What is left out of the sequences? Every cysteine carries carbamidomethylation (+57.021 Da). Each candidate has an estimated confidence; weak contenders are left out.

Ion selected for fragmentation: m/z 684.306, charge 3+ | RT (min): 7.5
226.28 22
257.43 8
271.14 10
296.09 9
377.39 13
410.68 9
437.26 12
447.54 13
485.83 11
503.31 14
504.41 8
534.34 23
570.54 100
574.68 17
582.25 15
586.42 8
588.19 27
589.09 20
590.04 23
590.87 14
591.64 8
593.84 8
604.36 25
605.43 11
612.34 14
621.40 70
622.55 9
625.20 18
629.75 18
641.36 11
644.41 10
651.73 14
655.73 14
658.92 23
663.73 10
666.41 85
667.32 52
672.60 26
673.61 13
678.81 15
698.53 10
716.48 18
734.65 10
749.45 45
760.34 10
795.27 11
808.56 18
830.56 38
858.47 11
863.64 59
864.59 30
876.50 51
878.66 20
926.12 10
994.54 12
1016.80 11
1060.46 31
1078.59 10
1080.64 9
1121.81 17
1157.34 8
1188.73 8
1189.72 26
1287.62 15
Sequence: TTMAGHNYPSQNQSSANSR
Reliability: 99%
Modified residues: none
Monoisotopic mass: 2049.8923 Da
Matched intensity: 29%
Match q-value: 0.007
Neutral mass: 2049.896 Da
Stretches of unproven order: T1-Y8, S15-R19
Peak identities:
ion	m/z
y6	621.40
y8	863.64
b8	876.50
y7	749.45
b10	1060.46
y8 isotope	864.59
y6-NH3	604.36
y5	534.34
b8-H2O	858.47
y6-NH3 isotope	605.43
y10	1078.59
y6 isotope	622.55
b11	1188.73

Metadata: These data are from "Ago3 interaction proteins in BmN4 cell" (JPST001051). Organism: Bombyx mori. Experimental condition: strain: BmN4; material: cell lysate; extract: anti-Ago3 immunoprecipitate. Enzyme: trypsin. MS instrument: LTQ Orbitrap Velos | fragmentation: CID. Fragment m/z values are accurate only to about 0.5.